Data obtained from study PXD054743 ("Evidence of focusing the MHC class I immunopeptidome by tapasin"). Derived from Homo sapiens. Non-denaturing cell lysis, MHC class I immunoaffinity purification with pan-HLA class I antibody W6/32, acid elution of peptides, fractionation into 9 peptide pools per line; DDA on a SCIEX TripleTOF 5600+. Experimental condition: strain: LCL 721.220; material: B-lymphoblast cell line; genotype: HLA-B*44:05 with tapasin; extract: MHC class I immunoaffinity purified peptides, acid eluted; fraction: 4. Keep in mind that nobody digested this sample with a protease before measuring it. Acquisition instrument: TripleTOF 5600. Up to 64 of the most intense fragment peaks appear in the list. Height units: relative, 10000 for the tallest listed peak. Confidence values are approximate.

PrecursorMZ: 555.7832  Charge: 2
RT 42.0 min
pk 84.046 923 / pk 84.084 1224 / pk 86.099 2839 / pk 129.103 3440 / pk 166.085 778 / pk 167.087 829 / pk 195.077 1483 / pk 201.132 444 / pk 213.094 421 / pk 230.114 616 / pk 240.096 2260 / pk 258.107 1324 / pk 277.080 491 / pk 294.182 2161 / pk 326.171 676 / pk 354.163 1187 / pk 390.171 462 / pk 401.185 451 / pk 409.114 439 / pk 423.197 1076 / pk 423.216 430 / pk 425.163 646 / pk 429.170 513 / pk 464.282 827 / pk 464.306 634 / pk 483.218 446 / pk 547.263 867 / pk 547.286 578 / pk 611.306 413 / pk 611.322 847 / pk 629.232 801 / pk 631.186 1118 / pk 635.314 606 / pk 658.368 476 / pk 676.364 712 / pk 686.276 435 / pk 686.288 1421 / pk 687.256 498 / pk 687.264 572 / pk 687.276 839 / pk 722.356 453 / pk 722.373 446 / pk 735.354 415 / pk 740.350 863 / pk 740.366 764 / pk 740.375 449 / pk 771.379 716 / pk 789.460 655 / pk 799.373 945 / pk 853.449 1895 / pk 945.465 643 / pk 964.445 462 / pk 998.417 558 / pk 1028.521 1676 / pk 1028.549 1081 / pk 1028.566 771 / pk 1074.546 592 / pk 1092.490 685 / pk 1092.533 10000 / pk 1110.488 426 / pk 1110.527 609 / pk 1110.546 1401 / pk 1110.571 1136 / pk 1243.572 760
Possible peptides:
1) QEIEM(+15.99)GLKF (99%)
Mods: oxidation on M5
Monoisotopic mass: 1109.5427 Da
Bond coverage: 6 of 8
Neutral mass: 1109.552 Da
Marked peaks: 86.099: imm L/I | 166.085: y1+ | 230.114: a2+ | 240.096: b2-H2O+ | 258.107: b2+ | 294.182: y2+ | 354.163: b3-NH3+ | 390.171: internal IEM(+15.99) | 464.282: y4+ | 483.218: b4-NH3+ | 547.263: precursor-NH3++ | 611.322: y5+ | 676.364: y6-CH4SO+ | 686.276: b6-H2O+ | 687.264: b6-NH3+ | 722.356: y6-H2O+ | 740.366: y6+ | 799.373: b7-H2O+ | 853.449: y7+ | 945.465: b8+ | 1110.546: precursor+